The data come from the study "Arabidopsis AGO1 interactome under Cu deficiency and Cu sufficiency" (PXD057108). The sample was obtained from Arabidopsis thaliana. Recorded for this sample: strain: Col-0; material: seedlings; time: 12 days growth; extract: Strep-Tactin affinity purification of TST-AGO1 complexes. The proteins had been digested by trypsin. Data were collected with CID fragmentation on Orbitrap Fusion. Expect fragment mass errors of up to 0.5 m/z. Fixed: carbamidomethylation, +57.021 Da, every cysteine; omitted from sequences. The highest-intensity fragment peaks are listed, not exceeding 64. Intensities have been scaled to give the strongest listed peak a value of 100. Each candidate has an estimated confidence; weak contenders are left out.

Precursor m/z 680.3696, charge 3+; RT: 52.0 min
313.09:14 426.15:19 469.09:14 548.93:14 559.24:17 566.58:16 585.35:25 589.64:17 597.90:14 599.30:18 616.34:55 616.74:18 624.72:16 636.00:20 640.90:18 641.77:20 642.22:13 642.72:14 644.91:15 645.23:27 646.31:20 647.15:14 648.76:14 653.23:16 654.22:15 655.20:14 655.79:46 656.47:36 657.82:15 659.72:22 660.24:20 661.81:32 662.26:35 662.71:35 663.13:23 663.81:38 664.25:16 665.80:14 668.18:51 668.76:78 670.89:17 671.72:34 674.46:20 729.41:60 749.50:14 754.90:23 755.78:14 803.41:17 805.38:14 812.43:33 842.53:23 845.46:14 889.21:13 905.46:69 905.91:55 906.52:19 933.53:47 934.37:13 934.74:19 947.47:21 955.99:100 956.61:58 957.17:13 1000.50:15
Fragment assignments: 955.99 = y17²⁺, 905.46 = y16²⁺, 729.41 = y6, 616.34 = y5, 655.79 = b12²⁺, 812.43 = y14²⁺ or b15²⁺, 842.53 = y7, 754.90 = y13²⁺, 674.46 = precursor-H2O³⁺, 599.30 = b11²⁺ or y5-NH3, 845.46 = b8, 597.90 = y10²⁺
Peptide call: KTSVDDQASQHLLSLLQR [secure, 99%]
Formula: C86H147N27O30 | Backbone bonds with an ion: 7 of 17 | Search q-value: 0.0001 | Residues the ladder does not order: S3-D5, D6-A8, S9-H11, S14-R18